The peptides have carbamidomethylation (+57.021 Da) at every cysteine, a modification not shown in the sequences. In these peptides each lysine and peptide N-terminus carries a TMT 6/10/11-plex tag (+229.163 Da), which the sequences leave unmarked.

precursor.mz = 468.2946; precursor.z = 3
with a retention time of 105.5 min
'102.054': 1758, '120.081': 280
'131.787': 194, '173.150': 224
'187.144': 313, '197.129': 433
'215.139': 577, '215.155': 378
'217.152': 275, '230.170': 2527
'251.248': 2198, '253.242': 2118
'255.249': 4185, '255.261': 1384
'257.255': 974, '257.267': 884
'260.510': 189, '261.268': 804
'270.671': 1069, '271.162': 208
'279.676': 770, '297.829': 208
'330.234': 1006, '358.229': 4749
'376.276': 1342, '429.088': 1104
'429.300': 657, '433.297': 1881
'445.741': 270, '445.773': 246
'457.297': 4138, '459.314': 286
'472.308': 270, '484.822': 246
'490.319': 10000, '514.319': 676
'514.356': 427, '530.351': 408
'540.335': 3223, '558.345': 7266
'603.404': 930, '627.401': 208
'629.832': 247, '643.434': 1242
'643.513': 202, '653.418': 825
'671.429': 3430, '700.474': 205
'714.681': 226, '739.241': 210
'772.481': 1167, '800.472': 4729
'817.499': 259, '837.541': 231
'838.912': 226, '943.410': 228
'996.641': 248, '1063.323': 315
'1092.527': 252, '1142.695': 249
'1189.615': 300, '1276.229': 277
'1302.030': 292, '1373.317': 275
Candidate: QVTLELGGK
Confidence: very strong, 99%
Modifications: only the fixed ones; Calculated monoisotopic mass: 1401.8597 Da; Precursor mass error: +1.6 ppm; Matched intensity: 70%; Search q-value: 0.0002; From protein: Aldehyde dehydrogenase 9 family, member A1a, tandem duplicate 2 (A0A3Q2CWT6); Species: Cyprinodon variegatus; Measured neutral mass: 1401.862 Da; Order taken from the database: none
Fragment annotation:
'102.054': 1758 (immonium E), '120.081': 280 (none)
'131.787': 194 (none), '173.150': 224 (none)
'187.144': 313 (internal TL-CO), '197.129': 433 (internal TL-H2O)
'215.139': 577 (internal TL), '215.155': 378 (none)
'217.152': 275 (y2 2+), '230.170': 2527 (intact tag)
'251.248': 2198 (none), '253.242': 2118 (none)
'255.249': 4185 (none), '255.261': 1384 (none)
'257.255': 974 (none), '257.267': 884 (none)
'260.510': 189 (none), '261.268': 804 (none)
'270.671': 1069 (none), '271.162': 208 (none)
'279.676': 770 (none), '297.829': 208 (none)
'330.234': 1006 (a1), '358.229': 4749 (b1)
'376.276': 1342 (y1), '429.088': 1104 (none)
'429.300': 657 (a2), '433.297': 1881 (y2)
'445.741': 270 (none), '445.773': 246 (none)
'457.297': 4138 (b2), '459.314': 286 (none)
'472.308': 270 (y3-H2O), '484.822': 246 (none)
'490.319': 10000 (y3), '514.319': 676 (y8-H2O 2+)
'514.356': 427 (none), '530.351': 408 (a3)
'540.335': 3223 (b3-H2O), '558.345': 7266 (b3)
'603.404': 930 (y4), '627.401': 208 (none)
'629.832': 247 (none), '643.434': 1242 (a4)
'643.513': 202 (none), '653.418': 825 (b4-H2O)
'671.429': 3430 (b4), '700.474': 205 (none)
'714.681': 226 (none), '739.241': 210 (none)
'772.481': 1167 (a5), '800.472': 4729 (b5)
'817.499': 259 (none), '837.541': 231 (none)
'838.912': 226 (none), '943.410': 228 (none)
'996.641': 248 (none), '1063.323': 315 (none)
'1092.527': 252 (none), '1142.695': 249 (none)
'1189.615': 300 (none), '1276.229': 277 (none)
'1302.030': 292 (none), '1373.317': 275 (none)

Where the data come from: The sample under study is from Cyprinodon variegatus. enzyme=trypsin. Measured on LTQ Orbitrap Elite.